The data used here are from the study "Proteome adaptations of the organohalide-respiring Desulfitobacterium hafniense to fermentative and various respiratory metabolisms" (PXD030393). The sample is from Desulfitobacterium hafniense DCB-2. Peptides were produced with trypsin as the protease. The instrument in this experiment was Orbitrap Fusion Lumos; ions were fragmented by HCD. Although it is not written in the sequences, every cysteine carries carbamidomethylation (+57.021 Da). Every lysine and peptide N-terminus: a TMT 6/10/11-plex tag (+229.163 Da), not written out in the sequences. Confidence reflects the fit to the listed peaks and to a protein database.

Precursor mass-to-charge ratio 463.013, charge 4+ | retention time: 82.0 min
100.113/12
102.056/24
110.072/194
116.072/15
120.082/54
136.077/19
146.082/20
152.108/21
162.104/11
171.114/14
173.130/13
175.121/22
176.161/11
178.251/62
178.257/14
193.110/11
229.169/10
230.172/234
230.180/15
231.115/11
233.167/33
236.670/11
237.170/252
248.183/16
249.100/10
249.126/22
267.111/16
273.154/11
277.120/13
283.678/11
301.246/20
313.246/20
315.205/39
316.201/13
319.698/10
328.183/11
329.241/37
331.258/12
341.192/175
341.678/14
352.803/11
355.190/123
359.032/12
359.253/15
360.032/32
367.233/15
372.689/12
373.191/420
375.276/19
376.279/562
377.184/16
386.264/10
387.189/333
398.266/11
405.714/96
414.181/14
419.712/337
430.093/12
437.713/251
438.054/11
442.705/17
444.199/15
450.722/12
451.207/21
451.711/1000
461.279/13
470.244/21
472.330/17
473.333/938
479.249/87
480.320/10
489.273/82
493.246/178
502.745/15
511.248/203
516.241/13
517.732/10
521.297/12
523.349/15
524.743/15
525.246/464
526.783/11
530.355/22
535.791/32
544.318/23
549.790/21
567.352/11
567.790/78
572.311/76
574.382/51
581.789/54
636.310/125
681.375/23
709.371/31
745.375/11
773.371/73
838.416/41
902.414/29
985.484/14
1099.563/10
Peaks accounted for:
y1 +K 376.28
y2 +P 473.33
y2²⁺ 237.17
y3 +T 574.38
b1 +V 329.24
b2 +C 489.27
b3 +M(+15.99) 636.31
b4 +H 773.37
b4²⁺ 387.19
b5 +E 902.41
b5²⁺ 451.71
b6²⁺ +F 525.25
b7²⁺ +I 581.79
y1-NH3 359.25
b3-CH4SO 572.31
b4-CH4SO 709.37
b5-CH4SO 838.42
b5-H2O²⁺ 442.71
b6-CH4SO 985.48
b6-H2O²⁺ 516.24
a1 301.25
a2 461.28
a4 745.38
internal-HE-H2O 249.10
internal-EF-CO 249.13
internal-HE 267.11
internal-EF 277.12
internal-HEF 414.18
imm(E) 102.06
imm(H) 110.07
imm(F) 120.08
cleaved tag 230.17
Candidate sequences:
#1 VCM(+15.99)HEFIITPK | very high
Molecular formula: C78[13C]8H139N17[15N]2O21S2; Monoisotopic mass: 1848.0043 Da; Matched intensity: 62%; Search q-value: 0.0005; From protein: Probable glycine dehydrogenase (decarboxylating) subunit 2 (gcvPB, B8FT30); Residues: 378-388; Neutral mass: 1848.023 Da; Order not shown by the fragments: none